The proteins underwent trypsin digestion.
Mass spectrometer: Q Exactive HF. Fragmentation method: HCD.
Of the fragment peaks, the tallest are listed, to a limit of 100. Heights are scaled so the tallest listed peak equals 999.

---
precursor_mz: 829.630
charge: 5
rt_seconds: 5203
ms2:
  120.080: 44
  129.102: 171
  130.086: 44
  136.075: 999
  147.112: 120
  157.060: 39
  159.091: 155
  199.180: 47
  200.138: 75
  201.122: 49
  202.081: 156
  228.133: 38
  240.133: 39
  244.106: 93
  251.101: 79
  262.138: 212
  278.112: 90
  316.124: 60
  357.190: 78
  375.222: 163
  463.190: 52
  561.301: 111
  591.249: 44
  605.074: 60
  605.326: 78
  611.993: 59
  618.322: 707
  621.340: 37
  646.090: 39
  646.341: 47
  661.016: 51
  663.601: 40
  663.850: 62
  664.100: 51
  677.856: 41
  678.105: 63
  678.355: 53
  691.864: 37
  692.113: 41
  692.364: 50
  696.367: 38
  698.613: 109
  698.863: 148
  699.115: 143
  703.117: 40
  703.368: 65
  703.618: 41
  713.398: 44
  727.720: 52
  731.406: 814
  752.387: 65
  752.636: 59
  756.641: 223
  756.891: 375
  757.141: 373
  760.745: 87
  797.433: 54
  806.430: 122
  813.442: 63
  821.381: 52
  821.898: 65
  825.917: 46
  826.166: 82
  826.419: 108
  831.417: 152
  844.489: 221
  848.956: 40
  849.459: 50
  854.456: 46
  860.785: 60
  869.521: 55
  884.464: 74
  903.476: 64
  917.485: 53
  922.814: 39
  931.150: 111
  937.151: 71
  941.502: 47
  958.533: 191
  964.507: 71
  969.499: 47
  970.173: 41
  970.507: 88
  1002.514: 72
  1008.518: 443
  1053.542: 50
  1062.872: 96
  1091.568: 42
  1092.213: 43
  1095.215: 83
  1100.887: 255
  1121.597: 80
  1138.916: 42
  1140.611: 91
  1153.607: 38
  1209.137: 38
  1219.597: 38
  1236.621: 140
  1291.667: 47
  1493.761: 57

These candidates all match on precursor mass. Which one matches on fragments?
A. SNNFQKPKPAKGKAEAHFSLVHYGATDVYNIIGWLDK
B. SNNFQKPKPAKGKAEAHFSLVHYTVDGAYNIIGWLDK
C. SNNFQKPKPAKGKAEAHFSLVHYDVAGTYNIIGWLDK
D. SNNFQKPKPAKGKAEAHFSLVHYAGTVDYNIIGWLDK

(D)

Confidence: high
Fragment assignments: 136.075 is immonium Y, 731.406 is y6, 618.322 is y5, 1008.518 is b28^3+, 1100.887 is b30^3+, 844.489 is y7, 262.138 is y2, 958.533 is y8, 129.102 is y1-18, 375.222 is y3, 202.081 is b2, 159.091 is immonium W, 1236.621 is y10, 806.430 is b22^3+, 147.112 is y1, 561.301 is y4, 1062.872 is b29^3+, 244.106 is GW internal, 1140.611 is b21^2+, 278.112 is YN internal, 970.507 is b27^3+ isotope, 760.745 is b21^3+, 1121.597 is y9, 357.190 is IGW internal, 200.138 is AK internal, 884.464 is b24^3+, 937.151 is b26^3+, 903.476 is b25^3+, 813.442 is b15^2+, 860.785 is b23^3+, 316.124 is b3, 611.993 is b17^3+, 1493.761 is y13, 917.485 is b17^2+, 727.720 is b20^3+, 463.190 is b4, 661.016 is b18^3+, 849.459 is b16^2+ isotope, 201.122 is SL internal, 941.502 is y8-17, 130.086 is y1-17, 713.398 is b13^2+, 591.249 is b5, 120.080 is immonium F, 970.173 is b27^3+, 848.956 is b16^2+, 1209.137 is b22^2+, 1219.597 is y10-17, 228.133 is NI internal